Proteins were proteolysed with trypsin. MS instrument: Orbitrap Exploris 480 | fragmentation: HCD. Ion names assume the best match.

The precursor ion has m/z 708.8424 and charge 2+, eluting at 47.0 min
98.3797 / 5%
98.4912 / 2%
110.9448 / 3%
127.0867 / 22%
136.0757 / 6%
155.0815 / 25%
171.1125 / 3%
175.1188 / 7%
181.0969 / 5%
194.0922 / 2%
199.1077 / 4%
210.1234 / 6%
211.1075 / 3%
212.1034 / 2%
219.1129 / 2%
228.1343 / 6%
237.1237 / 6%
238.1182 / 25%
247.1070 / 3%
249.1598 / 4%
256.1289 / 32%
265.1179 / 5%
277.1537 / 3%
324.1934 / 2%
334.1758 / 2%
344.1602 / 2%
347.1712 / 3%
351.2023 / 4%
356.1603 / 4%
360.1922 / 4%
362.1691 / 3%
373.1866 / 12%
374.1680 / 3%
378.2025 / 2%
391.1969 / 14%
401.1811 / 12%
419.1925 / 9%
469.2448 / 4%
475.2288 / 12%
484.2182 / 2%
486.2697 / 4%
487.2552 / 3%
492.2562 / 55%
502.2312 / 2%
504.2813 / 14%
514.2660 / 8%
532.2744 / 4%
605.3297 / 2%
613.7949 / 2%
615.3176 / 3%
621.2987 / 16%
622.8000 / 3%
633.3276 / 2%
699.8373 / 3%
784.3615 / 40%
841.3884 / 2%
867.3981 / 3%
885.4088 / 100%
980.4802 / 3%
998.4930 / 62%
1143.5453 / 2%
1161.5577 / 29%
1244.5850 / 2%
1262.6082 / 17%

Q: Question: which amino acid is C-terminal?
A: Arginine, i.e. R.

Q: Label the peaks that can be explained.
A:
127.0867 a2
136.0757 imm. Y
155.0815 b2
171.1125 int(PT-CO)
175.1188 y1
181.0969 int(PT-H2O)
199.1077 int(PT)
228.1343 a3
237.1237 int(TY-CO)
238.1182 b3-H2O
247.1070 int(TY-H2O)
249.1598 int(YL-CO)
256.1289 b3
265.1179 int(TY)
277.1537 int(YL)
344.1602 int(PTY-H2O)
360.1922 int(TYL-H2O)
362.1691 int(PTY)
378.2025 int(TYL)
391.1969 a4
401.1811 b4-H2O
419.1925 b4
475.2288 y4-NH3
492.2562 y4
504.2813 a5
514.2660 b5-H2O
532.2744 b5
605.3297 a6
615.3176 b6-H2O
621.2987 y5
622.8000 y10-H2O 2+
633.3276 b6
699.8373 prec-H2O 2+
784.3615 y6
867.3981 y7-H2O
885.4088 y7
980.4802 y8-H2O
998.4930 y8
1143.5453 y9-H2O
1161.5577 y9
1244.5850 y10-H2O
1262.6082 y10

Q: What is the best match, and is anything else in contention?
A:
* GPTYLTYEPGYR (99%)

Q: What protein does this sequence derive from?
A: DUF306 domain-containing protein (Pden_2839, A1B5X9), residues 126 to 137.